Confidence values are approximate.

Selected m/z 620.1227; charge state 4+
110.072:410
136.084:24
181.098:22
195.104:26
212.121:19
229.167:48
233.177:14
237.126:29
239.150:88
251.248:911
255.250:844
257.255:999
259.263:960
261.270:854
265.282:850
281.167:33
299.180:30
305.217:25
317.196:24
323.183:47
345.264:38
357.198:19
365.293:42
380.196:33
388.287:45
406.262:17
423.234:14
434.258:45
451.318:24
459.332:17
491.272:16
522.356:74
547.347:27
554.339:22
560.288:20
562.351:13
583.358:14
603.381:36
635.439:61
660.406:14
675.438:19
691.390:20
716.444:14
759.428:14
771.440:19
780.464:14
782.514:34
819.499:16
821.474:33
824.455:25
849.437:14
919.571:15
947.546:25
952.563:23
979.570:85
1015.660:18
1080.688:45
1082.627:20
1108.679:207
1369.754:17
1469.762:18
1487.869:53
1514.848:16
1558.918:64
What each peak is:
110.07 imm H
305.22 tag ion
406.26 a1+
434.26 b1+
451.32 y1+
522.36 y2+
547.35 b2+
603.38 b5++
635.44 y3+
771.44 b9-NH3++
782.51 y4+
919.57 y5+
1080.69 a4+
1108.68 b4+
1487.87 b8+
1558.92 b9+
Best match: [TMTpro]-ELK[TMTpro]EPPQGAHFLAK[TMTpro]
Match confidence: highly likely
Elemental formula: C96[13C]21H188N22[15N]6O29 | Mass error: -0.3 ppm | Matched intensity: 15% | Cleavages seen: 10 of 13 | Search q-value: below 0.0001 | Order not fixed by the main ion series: K3-E4, P6-G8

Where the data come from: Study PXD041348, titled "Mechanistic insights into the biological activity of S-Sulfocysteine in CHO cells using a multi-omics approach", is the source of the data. Taxon: Cricetulus griseus. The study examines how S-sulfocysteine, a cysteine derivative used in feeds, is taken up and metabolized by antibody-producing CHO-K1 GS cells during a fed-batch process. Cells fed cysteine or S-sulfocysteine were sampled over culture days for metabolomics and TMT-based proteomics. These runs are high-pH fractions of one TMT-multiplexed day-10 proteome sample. Sample conditions: run type: fraction series; strain: CHO-K1 GS; material: cells; extract: tryptic peptides, high pH reversed-phase fraction; fraction: fraction 3. The digestion used trypsin. Acquisition instrument: timsTOF Pro.